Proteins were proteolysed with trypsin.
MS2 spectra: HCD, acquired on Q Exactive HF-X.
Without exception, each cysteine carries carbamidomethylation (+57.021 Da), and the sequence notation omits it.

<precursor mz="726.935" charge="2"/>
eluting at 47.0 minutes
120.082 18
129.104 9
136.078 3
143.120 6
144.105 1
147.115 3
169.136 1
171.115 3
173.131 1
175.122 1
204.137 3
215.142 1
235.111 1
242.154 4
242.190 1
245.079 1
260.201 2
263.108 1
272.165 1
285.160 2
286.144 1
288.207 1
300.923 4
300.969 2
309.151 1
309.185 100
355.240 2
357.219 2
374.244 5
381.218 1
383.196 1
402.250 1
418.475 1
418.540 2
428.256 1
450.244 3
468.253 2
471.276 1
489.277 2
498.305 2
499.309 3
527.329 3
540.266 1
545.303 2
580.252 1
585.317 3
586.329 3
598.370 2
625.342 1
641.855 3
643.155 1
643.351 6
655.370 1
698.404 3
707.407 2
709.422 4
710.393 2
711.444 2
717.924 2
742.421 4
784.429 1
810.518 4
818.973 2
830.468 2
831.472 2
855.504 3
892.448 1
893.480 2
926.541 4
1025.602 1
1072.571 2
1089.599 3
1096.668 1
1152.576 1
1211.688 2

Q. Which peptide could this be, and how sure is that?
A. KLDAVALVGPN[Deamidated]GIGK [confident, 98%]

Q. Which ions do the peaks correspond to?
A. 147.115 = y1, 204.137 = y2, 374.244 = y4, 489.277 = y5, 586.329 = y6, 643.351 = y7, 742.421 = y8, 855.504 = y9, 926.541 = y10, 1025.602 = y11, 1211.688 = y13, 242.190 = b2, 357.219 = b3, 428.256 = b4, 527.329 = b5, 598.370 = b6, 711.444 = b7, 810.518 = b8, 129.104 = y1-H2O, 717.924 = parent-H2O 2+

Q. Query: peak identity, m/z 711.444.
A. The ion at m/z 711.444 is b7, corresponding to the first 7 residues (KLDAVAL), charge 1+.

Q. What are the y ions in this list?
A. y1, y2, y4, y5, y6, y7, y8, y9, y10, y11 and y13.